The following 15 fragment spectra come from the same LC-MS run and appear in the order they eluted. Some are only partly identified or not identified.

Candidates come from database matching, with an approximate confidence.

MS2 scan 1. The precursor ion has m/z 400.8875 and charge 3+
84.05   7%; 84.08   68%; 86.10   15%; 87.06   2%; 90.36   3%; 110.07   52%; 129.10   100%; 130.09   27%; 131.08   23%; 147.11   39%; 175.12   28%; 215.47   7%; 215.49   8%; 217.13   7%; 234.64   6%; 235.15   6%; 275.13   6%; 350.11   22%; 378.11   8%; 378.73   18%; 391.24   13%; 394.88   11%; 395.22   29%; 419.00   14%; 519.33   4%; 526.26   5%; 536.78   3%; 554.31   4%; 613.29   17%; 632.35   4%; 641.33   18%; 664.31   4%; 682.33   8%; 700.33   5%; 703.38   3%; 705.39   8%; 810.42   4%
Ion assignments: [(147.11, "y1 +K"), (391.24, "y3 +PF"), (519.33, "y4 +K"), (705.39, "y6 +GE"), (395.22, "b3 +RTH"), (682.33, "b6 +TGE"), (810.42, "b7 +K"), (129.10, "y1-H2O"), (130.09, "y1-NH3"), (664.31, "b6-H2O"), (394.88, "prec-H2O+++"), (84.05, "immonium E-H2O"), (84.08, "immonium K-NH3"), (110.07, "immonium H")]
Proposed peptide: RTHTGEKPFK - high, 99%
Chemical formula: C53H85N17O15; Calculated mass: 1199.6411 Da; Matched intensity: 62%; Cleavages seen: 5 of 9; Neutral mass: 1199.641 Da

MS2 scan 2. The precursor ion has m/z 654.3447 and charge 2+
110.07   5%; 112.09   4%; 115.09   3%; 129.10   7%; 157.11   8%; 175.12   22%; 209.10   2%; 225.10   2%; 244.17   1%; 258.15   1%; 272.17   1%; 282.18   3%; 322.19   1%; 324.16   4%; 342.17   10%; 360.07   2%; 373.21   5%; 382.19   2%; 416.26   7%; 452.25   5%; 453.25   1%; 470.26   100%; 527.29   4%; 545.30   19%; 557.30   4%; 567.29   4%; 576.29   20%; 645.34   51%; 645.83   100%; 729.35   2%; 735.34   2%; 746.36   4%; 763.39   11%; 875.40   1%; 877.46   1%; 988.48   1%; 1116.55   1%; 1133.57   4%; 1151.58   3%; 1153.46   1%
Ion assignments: [(175.12, "y1 +R"), (416.26, "y3 +LQ"), (545.30, "y4 +E"), (1151.58, "y9"), (576.29, "y9++"), (763.39, "b6"), (382.19, "b6++"), (1133.57, "b9 +ELQ"), (567.29, "b9++"), (157.11, "y1-H2O"), (527.29, "y4-H2O"), (729.35, "y6-H2O"), (746.36, "b6-NH3"), (875.40, "b7-NH3"), (988.48, "b8-NH3"), (1116.55, "b9-NH3"), (645.34, "prec-H2O++"), (645.83, "prec-NH3++"), (112.09, "immonium R-NH3")]
Proposed peptide: RFTRSDELQR - fairly high, 90%
Chemical formula: C54H90N20O18; Calculated mass: 1306.6742 Da; Matched intensity: 62%; Cleavages seen: 4 of 9; Neutral mass: 1306.675 Da

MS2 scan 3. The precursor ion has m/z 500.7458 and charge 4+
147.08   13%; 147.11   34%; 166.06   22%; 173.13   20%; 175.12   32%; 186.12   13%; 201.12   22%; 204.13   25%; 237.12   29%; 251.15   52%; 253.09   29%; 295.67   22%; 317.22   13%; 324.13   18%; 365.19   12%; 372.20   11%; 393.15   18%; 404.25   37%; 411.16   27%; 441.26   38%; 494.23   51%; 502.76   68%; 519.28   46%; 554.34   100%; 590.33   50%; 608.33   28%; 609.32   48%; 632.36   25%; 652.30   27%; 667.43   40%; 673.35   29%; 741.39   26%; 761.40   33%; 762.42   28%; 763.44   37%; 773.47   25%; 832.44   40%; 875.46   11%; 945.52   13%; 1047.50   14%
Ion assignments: [(175.12, "y1 +R"), (590.33, "y5"), (295.67, "y5++"), (502.76, "y9++"), (609.32, "y11++ +NV"), (253.09, "b2 +DH"), (324.13, "b3 +A"), (411.16, "b4 +S"), (652.30, "b6 +IQ"), (393.15, "b4-H2O")]
Proposed peptide: DHASIQMNVAEVDRTTGR - fairly high, 90%
Chemical formula: C80H134N28O30S; Calculated mass: 1998.9541 Da; Matched intensity: 28%; Cleavages seen: 8 of 17; Neutral mass: 1998.954 Da
Probable second peptide in the scan: LHNELQSGTLSLGK (3+), giving y1 147.11, y2 204.13, b2 251.15, y3 317.22, b3 365.19, y4 404.25, b4 494.23

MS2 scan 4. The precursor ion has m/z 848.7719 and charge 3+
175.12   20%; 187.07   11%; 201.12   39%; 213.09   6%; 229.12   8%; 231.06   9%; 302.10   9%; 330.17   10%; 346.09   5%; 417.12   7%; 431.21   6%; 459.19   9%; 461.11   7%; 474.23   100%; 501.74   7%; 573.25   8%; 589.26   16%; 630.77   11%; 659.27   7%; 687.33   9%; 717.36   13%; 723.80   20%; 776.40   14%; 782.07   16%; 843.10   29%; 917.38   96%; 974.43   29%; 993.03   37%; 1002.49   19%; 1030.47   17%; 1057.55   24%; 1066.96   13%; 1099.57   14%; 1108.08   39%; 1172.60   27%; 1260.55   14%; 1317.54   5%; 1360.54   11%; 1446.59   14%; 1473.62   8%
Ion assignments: [(175.12, "y1 +R"), (993.03, "y17++"), (1057.55, "y18++ +E"), (1108.08, "y19++ +T"), (1172.60, "y20++ +E"), (782.07, "y20+++"), (201.12, "b2 +SL"), (330.17, "b3 +E"), (431.21, "b4 +T"), (1099.57, "y19-NH3++"), (843.10, "prec-NH3+++")]
Proposed peptide: SLETENSALQLQVTEREEVRGR - low, 60%
Neutral mass: 2543.294 Da

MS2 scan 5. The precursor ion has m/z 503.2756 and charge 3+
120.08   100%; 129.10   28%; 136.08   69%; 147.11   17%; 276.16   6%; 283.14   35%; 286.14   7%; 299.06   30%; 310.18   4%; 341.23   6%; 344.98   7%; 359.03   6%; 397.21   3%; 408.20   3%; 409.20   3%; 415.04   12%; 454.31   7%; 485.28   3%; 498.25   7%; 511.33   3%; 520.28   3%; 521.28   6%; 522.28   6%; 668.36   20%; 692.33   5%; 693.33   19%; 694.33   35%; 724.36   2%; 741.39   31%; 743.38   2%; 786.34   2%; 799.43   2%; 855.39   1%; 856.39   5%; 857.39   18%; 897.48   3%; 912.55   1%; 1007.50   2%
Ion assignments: [(147.11, "y1 +K"), (310.18, "y2 +Y"), (397.21, "y3 +S"), (498.25, "y4 +T"), (668.36, "y6 +GL"), (341.23, "b3 +RAL"), (454.31, "b4 +I"), (511.33, "b5 +G"), (741.39, "b7 +DD"), (897.48, "b9 +VG"), (129.10, "y1-H2O"), (724.36, "b7-NH3"), (286.14, "internal-IGD"), (136.08, "immonium Y")]
Proposed peptide: RALIGDDVGLTSYK - high, 99%
Chemical formula: C66H110N18O22; Calculated mass: 1506.8042 Da; Matched intensity: 40%; Cleavages seen: 10 of 13; Neutral mass: 1506.805 Da

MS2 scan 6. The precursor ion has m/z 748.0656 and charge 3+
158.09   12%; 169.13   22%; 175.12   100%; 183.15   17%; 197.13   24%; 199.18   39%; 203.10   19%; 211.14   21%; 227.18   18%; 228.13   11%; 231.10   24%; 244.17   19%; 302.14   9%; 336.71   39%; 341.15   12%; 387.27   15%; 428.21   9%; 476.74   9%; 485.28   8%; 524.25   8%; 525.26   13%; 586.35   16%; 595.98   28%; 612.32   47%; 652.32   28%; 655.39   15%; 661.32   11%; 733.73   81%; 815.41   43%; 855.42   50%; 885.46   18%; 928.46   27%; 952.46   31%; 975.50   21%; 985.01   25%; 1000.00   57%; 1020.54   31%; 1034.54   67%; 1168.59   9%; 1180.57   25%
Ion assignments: [(175.12, "y1 +R"), (387.27, "y3 +IV"), (336.71, "y5++ +RE"), (815.41, "y14++"), (227.18, "b2 +IL"), (1168.59, "b10"), (928.46, "b16++"), (985.01, "b17++ +I"), (1034.54, "b18++ +V"), (158.09, "y1-NH3"), (655.39, "y5-NH3"), (1000.00, "y17-NH3++"), (199.18, "a2"), (203.10, "internal-TT"), (231.10, "internal-TE"), (302.14, "internal-TAE")]
Proposed peptide: ILTERGYSFTTTAEREIVR - fairly high, 90%
Chemical formula: C98H160N28O32; Calculated mass: 2241.1753 Da; Matched intensity: 48%; Cleavages seen: 7 of 18; Neutral mass: 2241.175 Da

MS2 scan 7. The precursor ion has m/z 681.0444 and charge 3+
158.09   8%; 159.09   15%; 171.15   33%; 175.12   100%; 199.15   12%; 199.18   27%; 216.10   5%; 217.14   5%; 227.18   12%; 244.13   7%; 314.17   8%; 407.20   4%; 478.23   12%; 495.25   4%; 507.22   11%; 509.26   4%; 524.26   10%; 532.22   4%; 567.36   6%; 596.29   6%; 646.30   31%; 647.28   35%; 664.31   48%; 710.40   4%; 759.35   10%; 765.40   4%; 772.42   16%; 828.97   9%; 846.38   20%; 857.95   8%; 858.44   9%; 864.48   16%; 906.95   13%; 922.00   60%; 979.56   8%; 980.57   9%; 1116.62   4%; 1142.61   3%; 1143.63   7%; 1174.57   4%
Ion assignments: [(765.40, "y6"), (772.42, "y13++"), (828.97, "y14++ +L"), (864.48, "y15++ +A"), (922.00, "y16++ +D"), (199.15, "b2 +VV"), (314.17, "b3 +D"), (171.15, "a2")]
Proposed peptide: VVDALNQGLPRIPYRDSK - fairly high, 90%
Chemical formula: C90H149N27O27; Calculated mass: 2040.1116 Da; Matched intensity: 26%; Cleavages seen: 5 of 17; Neutral mass: 2040.111 Da
Probable second peptide in the scan: LKEALNSLSQLSYSTSSSK (3+), giving y5 509.26, y6 596.29, y7 759.35, y8 846.38, y11 1174.57

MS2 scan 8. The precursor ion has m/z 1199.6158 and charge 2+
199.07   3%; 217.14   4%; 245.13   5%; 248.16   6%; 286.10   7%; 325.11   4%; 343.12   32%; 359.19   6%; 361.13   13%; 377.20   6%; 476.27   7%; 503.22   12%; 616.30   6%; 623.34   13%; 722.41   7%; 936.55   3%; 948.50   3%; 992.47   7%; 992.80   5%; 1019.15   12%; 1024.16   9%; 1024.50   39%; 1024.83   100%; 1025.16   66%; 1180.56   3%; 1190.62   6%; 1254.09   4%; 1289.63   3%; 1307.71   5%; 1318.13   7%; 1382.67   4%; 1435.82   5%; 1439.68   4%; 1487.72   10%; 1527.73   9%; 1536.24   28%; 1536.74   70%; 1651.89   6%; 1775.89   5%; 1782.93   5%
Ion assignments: [(248.16, "y2 +TK"), (377.20, "y3 +E"), (476.27, "y4 +V"), (623.34, "y5 +F"), (722.41, "y6 +V"), (936.55, "y8 +TI"), (1307.71, "y11 +ENK"), (1435.82, "y12 +K"), (1651.89, "y14 +SE"), (1782.93, "y15 +M"), (948.50, "y16++ +I"), (245.13, "b2 +LM"), (503.22, "b4 +EE"), (616.30, "b5 +I"), (1775.89, "b15"), (359.19, "y3-H2O"), (217.14, "a2"), (1190.62, "prec-H2O++")]
Proposed peptide: LMEEIMSEKENKTIVFVETK - high, 99%
Chemical formula: C105H176N24O35S2; Calculated mass: 2397.2171 Da; Matched intensity: 20%; Cleavages seen: 12 of 19; Neutral mass: 2397.217 Da

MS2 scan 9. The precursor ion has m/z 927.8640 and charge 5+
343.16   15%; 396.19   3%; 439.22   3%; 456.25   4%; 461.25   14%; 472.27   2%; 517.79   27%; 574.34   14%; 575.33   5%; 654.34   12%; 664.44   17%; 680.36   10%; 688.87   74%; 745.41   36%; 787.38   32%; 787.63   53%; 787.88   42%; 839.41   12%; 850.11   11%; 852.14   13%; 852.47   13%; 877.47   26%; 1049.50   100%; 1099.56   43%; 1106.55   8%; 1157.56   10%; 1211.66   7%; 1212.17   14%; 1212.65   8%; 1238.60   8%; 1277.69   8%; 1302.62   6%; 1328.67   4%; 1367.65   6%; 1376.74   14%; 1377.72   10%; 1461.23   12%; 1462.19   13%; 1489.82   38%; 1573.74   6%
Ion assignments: [(439.22, "y3 +EYK"), (1099.56, "y18++"), (1238.60, "y20++ +YD"), (1302.62, "y21++ +Q"), (1573.74, "y26++"), (1049.50, "y26+++"), (654.34, "b6"), (461.25, "b9++ +PVA"), (517.79, "b10++ +L"), (574.34, "b11++ +L"), (1376.74, "b13 +ND"), (688.87, "b13++"), (1489.82, "b14 +I"), (745.41, "b14++"), (680.36, "b13-NH3++"), (343.16, "internal-LND"), (456.25, "internal-LLND")]
Proposed peptide: KPGYHAPVALLNDIPQSTEQYDPFAEHRPPKIADREDEYK - fairly high, 90%
Chemical formula: C208H312N56O65; Calculated mass: 4634.2830 Da; Matched intensity: 56%; Cleavages seen: 10 of 39; Neutral mass: 4634.284 Da

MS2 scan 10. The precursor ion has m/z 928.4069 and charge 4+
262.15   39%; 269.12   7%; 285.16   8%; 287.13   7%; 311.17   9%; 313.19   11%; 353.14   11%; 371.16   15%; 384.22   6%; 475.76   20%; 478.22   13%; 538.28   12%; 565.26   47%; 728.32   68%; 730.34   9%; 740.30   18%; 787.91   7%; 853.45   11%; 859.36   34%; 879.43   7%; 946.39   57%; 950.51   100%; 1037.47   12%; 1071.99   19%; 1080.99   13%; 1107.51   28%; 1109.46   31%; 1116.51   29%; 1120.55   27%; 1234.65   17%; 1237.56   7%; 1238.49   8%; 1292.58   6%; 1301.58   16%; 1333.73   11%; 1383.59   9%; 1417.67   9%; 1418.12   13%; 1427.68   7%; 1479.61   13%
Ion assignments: [(262.15, "y2 +SR"), (478.22, "y4 +TD"), (565.26, "y5 +S"), (728.32, "y6 +Y"), (859.36, "y7 +M"), (946.39, "y8 +S"), (1109.46, "y9 +Y"), (1238.49, "y10 +E"), (1479.61, "y13 +PGS"), (740.30, "y13++"), (1037.47, "b19++"), (1080.99, "b20++ +S"), (1116.51, "b21++ +A"), (1301.58, "b25++"), (1071.99, "b20-H2O++"), (1107.51, "b21-H2O++"), (1292.58, "b25-H2O++"), (1418.12, "b27-NH3++"), (371.16, "internal-PGSE")]
Proposed peptide: ADGATSDDLDLHDDRLSYLSAPGSEYSMYSTDSR - fairly high, 90%
Chemical formula: C154H232N42O63S; Calculated mass: 3709.5962 Da; Matched intensity: 61%; Cleavages seen: 11 of 33; Neutral mass: 3709.598 Da

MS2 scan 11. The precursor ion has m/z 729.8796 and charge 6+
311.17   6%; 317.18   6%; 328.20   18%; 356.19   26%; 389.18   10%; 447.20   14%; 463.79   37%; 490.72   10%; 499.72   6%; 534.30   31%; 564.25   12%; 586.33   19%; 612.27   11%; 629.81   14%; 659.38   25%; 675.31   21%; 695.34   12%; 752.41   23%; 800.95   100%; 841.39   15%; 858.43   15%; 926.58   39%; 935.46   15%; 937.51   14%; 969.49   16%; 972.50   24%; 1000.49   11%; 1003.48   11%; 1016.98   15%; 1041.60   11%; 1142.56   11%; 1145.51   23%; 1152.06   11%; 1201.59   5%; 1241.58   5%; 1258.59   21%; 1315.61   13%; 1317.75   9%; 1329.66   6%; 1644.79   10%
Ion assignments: [(926.58, "y8"), (463.79, "y8++"), (1041.60, "y9 +D"), (1317.75, "y11 +YI"), (659.38, "y11++"), (752.41, "y12++ +W"), (800.95, "y13++ +P"), (534.30, "y13+++"), (937.51, "y16++ +SSV"), (356.19, "b4"), (1000.49, "b19++"), (328.20, "a4"), (389.18, "internal-PQY"), (447.20, "internal-PWY"), (675.31, "internal-PWYID")]
Proposed peptide: LGNAPAEVDEEGKDINPHIPQYISSVPWYIDPSKRPTLK - low, 60%
Neutral mass: 4373.234 Da

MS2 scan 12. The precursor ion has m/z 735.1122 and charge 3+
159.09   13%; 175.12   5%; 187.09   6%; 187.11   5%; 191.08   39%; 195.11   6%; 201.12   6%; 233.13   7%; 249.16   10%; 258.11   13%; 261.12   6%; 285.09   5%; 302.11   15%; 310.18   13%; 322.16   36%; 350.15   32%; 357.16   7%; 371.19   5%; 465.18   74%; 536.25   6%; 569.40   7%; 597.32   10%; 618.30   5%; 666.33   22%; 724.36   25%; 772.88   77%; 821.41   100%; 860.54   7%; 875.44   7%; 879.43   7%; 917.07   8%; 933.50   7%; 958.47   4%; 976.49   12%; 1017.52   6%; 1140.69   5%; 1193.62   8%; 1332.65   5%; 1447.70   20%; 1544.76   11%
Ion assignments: [(569.40, "y5"), (860.54, "y16++"), (917.07, "y17++ +I"), (258.11, "b3 +AAD"), (371.19, "b4 +I")]
Proposed peptide: AADIIDGLRKNPSIAVPIVLK - low, 60%
Neutral mass: 2202.315 Da
Probable second peptide in the scan: YWDVPPPGFEHITPMQYK (3+), giving y2 310.18, b2 350.15, b3 465.18, y5 666.33, y8 1017.52, y12 1447.70, y13 1544.76

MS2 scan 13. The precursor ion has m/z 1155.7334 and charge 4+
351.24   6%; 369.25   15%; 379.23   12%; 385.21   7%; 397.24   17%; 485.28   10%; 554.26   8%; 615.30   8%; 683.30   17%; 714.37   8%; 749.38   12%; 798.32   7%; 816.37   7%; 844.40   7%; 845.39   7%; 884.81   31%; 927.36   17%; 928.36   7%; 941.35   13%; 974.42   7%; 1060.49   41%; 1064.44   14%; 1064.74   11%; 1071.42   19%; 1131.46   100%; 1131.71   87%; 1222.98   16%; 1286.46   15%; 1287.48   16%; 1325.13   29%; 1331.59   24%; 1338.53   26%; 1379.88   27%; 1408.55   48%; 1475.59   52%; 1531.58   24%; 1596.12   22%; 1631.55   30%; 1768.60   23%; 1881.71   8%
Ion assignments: [(554.26, "y4"), (683.30, "y5 +E"), (798.32, "y6 +D"), (927.36, "y7 +E"), (1286.46, "y10 +DED"), (1631.55, "y13 +DDD"), (1768.60, "y14 +H"), (884.81, "y14++"), (1881.71, "y15 +L"), (941.35, "y15++"), (1071.42, "y17++ +LF"), (1222.98, "y20++ +TSD"), (1287.48, "y21++ +E"), (1531.58, "y25++"), (1408.55, "y35+++"), (397.24, "b4"), (714.37, "b7 +STE"), (1331.59, "b12"), (844.40, "b15++ +VKE"), (379.23, "b4-H2O"), (369.25, "a4"), (385.21, "internal-PSIS"), (615.30, "internal-PSISTE")]
Proposed peptide: VPSISTETEEEEVKEEETETSDLFLHDDDDEDEDEYESR - fairly high, 90%
Chemical formula: C190H283N45O89; Calculated mass: 4618.9002 Da; Matched intensity: 46%; Cleavages seen: 16 of 38; Neutral mass: 4618.904 Da

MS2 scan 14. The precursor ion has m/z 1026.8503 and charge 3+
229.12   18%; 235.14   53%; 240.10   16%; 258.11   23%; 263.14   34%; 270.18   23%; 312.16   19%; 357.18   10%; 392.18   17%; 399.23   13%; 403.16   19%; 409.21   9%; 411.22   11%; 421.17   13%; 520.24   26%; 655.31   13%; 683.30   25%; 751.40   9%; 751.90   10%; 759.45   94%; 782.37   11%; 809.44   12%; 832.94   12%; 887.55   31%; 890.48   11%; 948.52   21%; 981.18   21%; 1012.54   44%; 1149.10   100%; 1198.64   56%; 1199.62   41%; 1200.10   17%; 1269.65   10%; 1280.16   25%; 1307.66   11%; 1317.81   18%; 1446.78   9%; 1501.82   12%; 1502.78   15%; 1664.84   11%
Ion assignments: [(759.45, "y6"), (887.55, "y7 +K"), (1317.81, "y11"), (948.52, "y17++"), (1012.54, "y19++ +GA"), (1149.10, "y22++ +GSE"), (1198.64, "y23++ +V"), (1280.16, "y24++ +Y"), (263.14, "b2 +YV"), (392.18, "b3 +E"), (520.24, "b4 +Q"), (683.30, "b5 +Y"), (782.37, "b6 +V"), (235.14, "a2"), (655.31, "a5"), (229.12, "internal-VE"), (240.10, "internal-EQ-H2O"), (258.11, "internal-EQ"), (357.18, "internal-VEQ"), (403.16, "internal-EQY-H2O"), (421.17, "internal-EQY")]
Proposed peptide: YVEQYVGSEGASSSSTEGFLLKPVFLQR - fairly high, 90%
Chemical formula: C139H212N34O45; Calculated mass: 3077.5346 Da; Matched intensity: 71%; Cleavages seen: 10 of 27; Neutral mass: 3077.529 Da

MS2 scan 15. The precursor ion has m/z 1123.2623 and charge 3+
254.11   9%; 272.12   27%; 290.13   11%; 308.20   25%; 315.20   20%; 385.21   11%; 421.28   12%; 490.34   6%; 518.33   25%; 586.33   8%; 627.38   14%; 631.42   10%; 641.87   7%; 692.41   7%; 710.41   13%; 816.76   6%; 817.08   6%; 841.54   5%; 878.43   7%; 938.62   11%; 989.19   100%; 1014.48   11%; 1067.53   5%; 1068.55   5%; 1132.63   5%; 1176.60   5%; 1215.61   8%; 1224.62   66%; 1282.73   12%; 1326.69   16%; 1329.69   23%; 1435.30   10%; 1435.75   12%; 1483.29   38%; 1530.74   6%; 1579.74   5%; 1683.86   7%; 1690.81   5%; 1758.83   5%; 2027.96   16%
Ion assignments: [(315.20, "y3 +PAK"), (627.38, "y6 +PSK"), (1282.73, "y12"), (641.87, "y12++"), (2027.96, "y19"), (1014.48, "y19++"), (1224.62, "y23++"), (1329.69, "y25++ +PL"), (1483.29, "y28++ +PPL"), (290.13, "b3 +TST"), (710.41, "b7"), (1215.61, "y23-H2O++"), (272.12, "b3-H2O"), (385.21, "b4-H2O"), (692.41, "b7-H2O"), (308.20, "internal-LPP"), (421.28, "internal-LPPL"), (518.33, "internal-PPLPL"), (631.42, "internal-PLPPLL")]
Proposed peptide: TSTLPPLPLPPLLPGDDDMDSPKETLPSKPAK - fairly high, 90%
Chemical formula: C151H247N35O49S; Calculated mass: 3366.7633 Da; Matched intensity: 59%; Cleavages seen: 8 of 31; Neutral mass: 3366.765 Da

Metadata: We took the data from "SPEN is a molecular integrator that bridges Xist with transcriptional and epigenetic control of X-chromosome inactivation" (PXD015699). Species sampled: Mus musculus. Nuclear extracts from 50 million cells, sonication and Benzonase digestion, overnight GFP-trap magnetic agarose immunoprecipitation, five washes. Sample details: material: nuclear extract; extract: GFP-trap immunoprecipitate. Protein digestion was performed with trypsin. How were the spectra acquired? On Q Exactive HF-X, using HCD.